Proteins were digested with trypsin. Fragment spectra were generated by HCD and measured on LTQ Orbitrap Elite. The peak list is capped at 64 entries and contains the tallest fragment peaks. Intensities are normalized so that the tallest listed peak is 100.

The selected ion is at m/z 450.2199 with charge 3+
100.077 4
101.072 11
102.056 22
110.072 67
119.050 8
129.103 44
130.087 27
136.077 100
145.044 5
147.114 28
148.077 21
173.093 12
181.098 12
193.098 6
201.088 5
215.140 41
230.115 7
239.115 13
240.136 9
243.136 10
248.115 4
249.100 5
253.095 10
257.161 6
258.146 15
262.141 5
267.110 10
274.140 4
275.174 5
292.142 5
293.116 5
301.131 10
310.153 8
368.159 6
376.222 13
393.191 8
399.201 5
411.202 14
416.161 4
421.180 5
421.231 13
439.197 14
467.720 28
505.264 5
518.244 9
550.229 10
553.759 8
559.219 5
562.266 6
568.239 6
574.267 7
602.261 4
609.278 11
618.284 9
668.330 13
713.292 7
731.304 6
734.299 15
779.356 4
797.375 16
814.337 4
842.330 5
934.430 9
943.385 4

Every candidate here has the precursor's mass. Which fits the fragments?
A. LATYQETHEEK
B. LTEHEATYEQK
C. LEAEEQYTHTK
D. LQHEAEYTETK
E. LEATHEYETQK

LEATHEYETQK (E).

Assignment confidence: near certain, 99%
Peak annotations:
* 136.077 = immonium Y
* 110.072 = immonium H
* 129.103 = y1-H2O
* 215.140 = a2
* 147.114 = y1
* 467.720 = y7^2
* 130.087 = y1-NH3
* 102.056 = immonium E
* 797.375 = y6
* 258.146 = y2-NH3
* 439.197 = EATH internal
* 239.115 = TH internal
* 376.222 = y3
* 668.330 = y5
* 173.093 = AT internal
* 609.278 = y10-H2O^2
* 101.072 = immonium Q
* 267.110 = HE internal
* 243.136 = b2
* 518.244 = y8^2
* 618.284 = y10^2
* 934.430 = y7
* 310.153 = ATH internal
* 553.759 = y9^2
* 230.115 = TQ internal
* 368.159 = THE internal
* 257.161 = y2-H2O
* 275.174 = y2
* 505.264 = y4
* 201.088 = EA internal
* 249.100 = HE-H2O internal
* 292.142 = ATH-H2O internal
* 293.116 = EY internal
* 559.219 = HEYE internal
* 779.356 = y6-H2O